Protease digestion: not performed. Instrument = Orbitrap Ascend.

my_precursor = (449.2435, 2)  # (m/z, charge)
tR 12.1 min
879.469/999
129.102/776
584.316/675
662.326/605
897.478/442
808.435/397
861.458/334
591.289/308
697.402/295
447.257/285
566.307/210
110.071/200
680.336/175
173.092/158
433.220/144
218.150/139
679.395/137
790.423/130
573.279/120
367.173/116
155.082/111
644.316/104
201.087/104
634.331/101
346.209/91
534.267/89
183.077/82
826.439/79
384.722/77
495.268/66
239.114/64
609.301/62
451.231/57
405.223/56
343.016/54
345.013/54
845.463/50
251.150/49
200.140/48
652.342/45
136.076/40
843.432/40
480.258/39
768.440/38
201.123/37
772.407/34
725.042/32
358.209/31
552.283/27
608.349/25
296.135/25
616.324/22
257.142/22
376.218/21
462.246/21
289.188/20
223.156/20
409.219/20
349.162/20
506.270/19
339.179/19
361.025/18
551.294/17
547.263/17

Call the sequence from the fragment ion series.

The precursor has m/z 449.2435 and charge 2+, which gives a neutral mass of 896.472 Da.

From a start of water plus a proton (19.018), the y ions read from the C-terminal end:
y2 218.150: +199.132 = a gap that could be A + K
y3 289.188: +71.038 = A
y4 346.209: +57.021 = G
y5 447.257: +101.048 = T
y6 584.316: +137.059 = H
y7 697.402: +113.086 = L/I
y8 768.440: +71.038 = A
Step from the final y ion to the whole peptide (MH+): 129.04 = E

b series, N-terminal residue first, counted from a proton (1.007):
b2 201.087: +200.080 = a gap that could be A + E, or C + P
b4 451.231: +250.144 = a gap that could be H + L/I
b5 552.283: +101.052 = T
b6 609.301: +57.018 = G
b7 680.336: +71.035 = A
b8 808.435: +128.099 = K
Whole peptide (MH+, less water) minus the last b ion: 71.03 = A

So the match is EAIHTGAKA, and its mass works out to 896.472 Da. The mass differences alone cannot distinguish L from I.

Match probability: 99%
Interpreted peaks: 218.15 is y2, 289.19 is y3, 346.21 is y4, 447.26 is y5, 584.32 is y6, 697.40 is y7, 768.44 is y8, 384.72 is y8++, 201.09 is b2, 451.23 is b4, 552.28 is b5, 609.30 is b6, 680.34 is b7, 808.44 is b8, 200.14 is y2-H2O, 201.12 is y2-NH3, 566.31 is y6-H2O, 679.40 is y7-H2O, 183.08 is b2-H2O, 433.22 is b4-H2O, 534.27 is b5-H2O, 591.29 is b6-H2O, 662.33 is b7-H2O, 790.42 is b8-H2O, 173.09 is a2, 652.34 is a7, 897.48 is prec, 223.16 is IH-CO internal, 239.11 is HT internal, 251.15 is IH internal, 296.14 is HTG internal, 358.21 is TGAK internal, 367.17 is HTGA internal, 409.22 is IHTG internal, 110.07 is immonium H